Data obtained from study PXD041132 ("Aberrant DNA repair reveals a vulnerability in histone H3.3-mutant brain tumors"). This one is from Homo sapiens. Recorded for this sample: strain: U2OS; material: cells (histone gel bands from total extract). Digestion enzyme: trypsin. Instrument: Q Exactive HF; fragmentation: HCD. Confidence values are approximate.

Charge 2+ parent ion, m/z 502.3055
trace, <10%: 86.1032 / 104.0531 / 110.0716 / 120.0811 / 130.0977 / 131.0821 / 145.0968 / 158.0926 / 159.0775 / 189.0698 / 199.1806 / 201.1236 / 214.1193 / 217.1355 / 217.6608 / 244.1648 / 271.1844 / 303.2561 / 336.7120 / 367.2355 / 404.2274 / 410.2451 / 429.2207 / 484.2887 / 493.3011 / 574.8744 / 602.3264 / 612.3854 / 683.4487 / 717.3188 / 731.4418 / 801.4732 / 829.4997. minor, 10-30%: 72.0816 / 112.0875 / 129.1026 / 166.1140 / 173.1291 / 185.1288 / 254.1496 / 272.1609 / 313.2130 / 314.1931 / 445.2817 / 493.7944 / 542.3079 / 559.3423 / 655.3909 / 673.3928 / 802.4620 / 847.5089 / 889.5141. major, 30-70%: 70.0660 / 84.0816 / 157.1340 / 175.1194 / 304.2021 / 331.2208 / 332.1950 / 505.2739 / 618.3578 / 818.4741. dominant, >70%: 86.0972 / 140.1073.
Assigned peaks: y1 at 175.1194 | y2 at 331.2208 | y5^2 at 336.7120 | y6^2 at 410.2451 | b2 at 332.1950 | b3 at 445.2817 | b5 at 673.3928 | b6 at 829.4997 | y1-NH3 at 158.0926 | y2-NH3 at 314.1931 | y3-NH3 at 429.2207 | y4-NH3 at 542.3079 | y6-H2O at 801.4732 | y6-NH3 at 802.4620 | a1 at 157.1340 | a2 at 304.2021 | p-H2O^2 at 493.3011 | p-NH3^2 at 493.7944 | immonium L/I at 86.0972 | immonium R-NH3 at 112.0875 | immonium F at 120.0811
Peptide candidates:
#1 K[Propionyl]FLLDRR | 85%
PTMs: propionylation on K1; Chemical formula: C46H78N14O11; Monoisotopic mass: 1002.5974 Da; Error: -1.0 ppm; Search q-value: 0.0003; Protein's organism: Homo sapiens; Observed mass: 1002.596 Da; Residues whose order the peaks leave open: L4-D5